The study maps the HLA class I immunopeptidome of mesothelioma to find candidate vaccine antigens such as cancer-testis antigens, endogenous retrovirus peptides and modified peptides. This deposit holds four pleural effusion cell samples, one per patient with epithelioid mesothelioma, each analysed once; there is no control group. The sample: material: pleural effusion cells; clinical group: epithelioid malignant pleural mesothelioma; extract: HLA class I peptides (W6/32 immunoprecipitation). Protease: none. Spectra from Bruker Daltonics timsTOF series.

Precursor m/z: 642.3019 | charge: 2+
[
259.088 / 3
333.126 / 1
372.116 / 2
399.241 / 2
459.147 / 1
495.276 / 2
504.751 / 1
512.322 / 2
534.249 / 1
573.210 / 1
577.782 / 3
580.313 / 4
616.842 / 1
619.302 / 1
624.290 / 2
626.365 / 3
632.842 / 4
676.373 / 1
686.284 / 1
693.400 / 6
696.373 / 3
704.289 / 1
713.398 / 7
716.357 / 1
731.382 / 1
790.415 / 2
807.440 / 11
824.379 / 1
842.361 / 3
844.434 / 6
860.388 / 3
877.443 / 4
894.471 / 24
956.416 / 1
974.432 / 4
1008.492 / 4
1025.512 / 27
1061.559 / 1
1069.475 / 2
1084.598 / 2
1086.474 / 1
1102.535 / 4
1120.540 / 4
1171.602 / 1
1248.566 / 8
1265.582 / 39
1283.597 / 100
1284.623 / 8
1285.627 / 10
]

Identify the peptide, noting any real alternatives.
EEMSNLRNKY
Estimated confidence: 99%

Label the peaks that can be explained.
y4 at 580.313; y5 at 693.400; y6 at 807.440; y7 at 894.471; y8 at 1025.512; y9++ at 577.782; b2 at 259.088; b6 at 704.289; b7 at 860.388; b8 at 974.432; b9 at 1102.535; y5-NH3 at 676.373; y6-NH3 at 790.415; y7-NH3 at 877.443; y8-NH3 at 1008.492; y8-NH3++ at 504.751; b3-H2O at 372.116; b4-H2O at 459.147; b6-H2O at 686.284; b8-H2O at 956.416; precursor at 1283.597; int MSN at 333.126; int RNK at 399.241; int LRNK at 512.322

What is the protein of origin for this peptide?
Desmoplakin (DSP, P15924), residues 1201 to 1210.

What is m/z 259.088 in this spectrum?
The ion observed at m/z 259.088 is b2. It represents the first 2 residues (EE), charge 1+.

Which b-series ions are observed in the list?
b2, b6, b7, b8 and b9.